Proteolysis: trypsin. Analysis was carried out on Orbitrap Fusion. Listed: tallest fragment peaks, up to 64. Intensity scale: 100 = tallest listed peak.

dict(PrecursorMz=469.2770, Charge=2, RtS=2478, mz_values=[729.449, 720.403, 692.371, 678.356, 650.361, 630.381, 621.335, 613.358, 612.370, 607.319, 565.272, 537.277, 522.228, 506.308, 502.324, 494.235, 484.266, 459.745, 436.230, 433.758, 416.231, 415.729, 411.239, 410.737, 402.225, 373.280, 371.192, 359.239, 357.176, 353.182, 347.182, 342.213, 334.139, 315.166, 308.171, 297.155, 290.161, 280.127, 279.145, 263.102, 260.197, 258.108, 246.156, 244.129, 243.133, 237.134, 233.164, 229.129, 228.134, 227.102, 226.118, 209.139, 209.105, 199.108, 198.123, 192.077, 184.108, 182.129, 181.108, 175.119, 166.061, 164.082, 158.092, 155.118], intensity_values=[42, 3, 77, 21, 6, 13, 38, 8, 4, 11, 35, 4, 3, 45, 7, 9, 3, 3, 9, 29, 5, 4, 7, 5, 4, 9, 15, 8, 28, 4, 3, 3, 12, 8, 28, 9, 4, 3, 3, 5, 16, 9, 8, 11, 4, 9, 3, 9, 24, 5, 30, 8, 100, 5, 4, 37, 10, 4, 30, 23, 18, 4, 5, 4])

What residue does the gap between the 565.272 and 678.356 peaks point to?
Gap 113.084: leucine or isoleucine (L/I), residue mass 113.084.

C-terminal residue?
It is lysine (K).

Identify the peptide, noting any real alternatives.
AHVQELIK - firm

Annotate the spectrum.
181.108 = a2, 209.105 = b2, 260.197 = y2, 290.161 = b3-H2O, 308.171 = b3, 353.182 = int(QEL-H2O), 357.176 = int(VQE), 371.192 = int(QEL), 373.280 = y3, 433.758 = y7 2+, 436.230 = b4, 494.235 = int(HVQE), 502.324 = y4, 537.277 = a5, 565.272 = b5, 612.370 = y5-H2O, 613.358 = y5-NH3, 630.381 = y5, 650.361 = a6, 678.356 = b6, 729.449 = y6
Another precursor seems to contribute: DKADFIAR/2 at m/z 468.25, with 175.119 = y1, 244.129 = b2, 246.156 = y2, 315.166 = b3, 359.239 = y3, 506.308 = y4, 621.335 = y5, 692.371 = y6